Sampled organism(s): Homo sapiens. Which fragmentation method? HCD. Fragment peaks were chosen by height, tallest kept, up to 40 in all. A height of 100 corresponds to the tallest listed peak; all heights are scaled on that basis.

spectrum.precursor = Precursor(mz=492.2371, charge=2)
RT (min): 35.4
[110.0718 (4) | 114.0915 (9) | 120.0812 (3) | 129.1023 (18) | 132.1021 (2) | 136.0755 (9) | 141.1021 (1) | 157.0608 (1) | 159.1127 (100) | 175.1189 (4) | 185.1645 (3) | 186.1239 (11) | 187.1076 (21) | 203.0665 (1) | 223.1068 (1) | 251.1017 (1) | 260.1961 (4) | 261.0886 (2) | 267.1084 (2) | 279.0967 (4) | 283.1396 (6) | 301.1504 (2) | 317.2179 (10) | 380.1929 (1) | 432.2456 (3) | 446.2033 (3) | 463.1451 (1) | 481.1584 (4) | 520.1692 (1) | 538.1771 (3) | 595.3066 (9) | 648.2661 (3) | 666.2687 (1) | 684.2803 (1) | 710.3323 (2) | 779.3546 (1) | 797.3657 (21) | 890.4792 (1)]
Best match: SVSDYDGKL [almost certain, 99%]
Elemental formula: C42H66N10O17
Species: Homo sapiens
Measured neutral mass: 982.460 Da
Assigned peaks:
[110.0718 (4) "unassigned" | 114.0915 (9) "y1-H2O" | 120.0812 (3) "unassigned" | 129.1023 (18) "unassigned" | 132.1021 (2) "y1" | 136.0755 (9) "imm Y" | 141.1021 (1) "unassigned" | 157.0608 (1) "unassigned" | 159.1127 (100) "a2" | 175.1189 (4) "unassigned" | 185.1645 (3) "unassigned" | 186.1239 (11) "int. GK" | 187.1076 (21) "b2" | 203.0665 (1) "int. SD" | 223.1068 (1) "unassigned" | 251.1017 (1) "int. DY-CO" | 260.1961 (4) "y2" | 261.0886 (2) "unassigned" | 267.1084 (2) "unassigned" | 279.0967 (4) "int. DY" | 283.1396 (6) "unassigned" | 301.1504 (2) "int. DGK" | 317.2179 (10) "y3" | 380.1929 (1) "unassigned" | 432.2456 (3) "y4" | 446.2033 (3) "unassigned" | 463.1451 (1) "unassigned" | 481.1584 (4) "int. SDYD" | 520.1692 (1) "unassigned" | 538.1771 (3) "unassigned" | 595.3066 (9) "y5" | 648.2661 (3) "unassigned" | 666.2687 (1) "unassigned" | 684.2803 (1) "unassigned" | 710.3323 (2) "y6" | 779.3546 (1) "y7-H2O" | 797.3657 (21) "y7" | 890.4792 (1) "unassigned"]